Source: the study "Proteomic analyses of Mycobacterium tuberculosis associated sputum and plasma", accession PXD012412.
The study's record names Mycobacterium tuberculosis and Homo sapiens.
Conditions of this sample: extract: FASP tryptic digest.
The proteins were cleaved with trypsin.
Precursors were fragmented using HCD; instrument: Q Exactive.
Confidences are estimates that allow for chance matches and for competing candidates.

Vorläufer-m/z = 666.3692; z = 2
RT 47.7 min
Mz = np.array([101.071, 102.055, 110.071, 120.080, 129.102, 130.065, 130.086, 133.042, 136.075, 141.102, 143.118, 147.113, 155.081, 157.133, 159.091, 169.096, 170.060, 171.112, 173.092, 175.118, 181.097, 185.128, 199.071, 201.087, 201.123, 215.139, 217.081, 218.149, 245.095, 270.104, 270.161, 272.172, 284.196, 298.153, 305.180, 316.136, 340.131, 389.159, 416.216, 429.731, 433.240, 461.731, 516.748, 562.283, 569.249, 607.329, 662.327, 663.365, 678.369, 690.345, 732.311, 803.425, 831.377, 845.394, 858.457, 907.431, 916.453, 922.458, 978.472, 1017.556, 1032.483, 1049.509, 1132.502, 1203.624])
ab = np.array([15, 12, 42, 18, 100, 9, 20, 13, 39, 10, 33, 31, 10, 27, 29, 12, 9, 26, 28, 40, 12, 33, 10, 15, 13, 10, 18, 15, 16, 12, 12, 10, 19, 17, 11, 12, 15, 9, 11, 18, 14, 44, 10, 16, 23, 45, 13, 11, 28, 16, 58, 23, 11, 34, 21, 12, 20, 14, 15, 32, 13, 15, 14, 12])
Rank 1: KWTLLQEQGTK [very high, 99%]
Mods: none
Molecular formula: C60H98N16O18
Theoretical neutral mass: 1330.7245 Da
Backbone bonds with an ion: 8 of 10
Measured neutral mass: 1330.724 Da
Peak identities: 129.102: y1-H2O+; 1017.556: y9+; 147.113: y1+; 159.091: immonium W; 803.425: y7+; 130.086: y1-NH3+; 298.153: b2-NH3+; 562.283: y5+; 690.345: y6+; 101.071: immonium Q; 433.240: y4+; 102.055: immonium E; 1203.624: y10+; 305.180: y3+; 416.216: y4-NH3+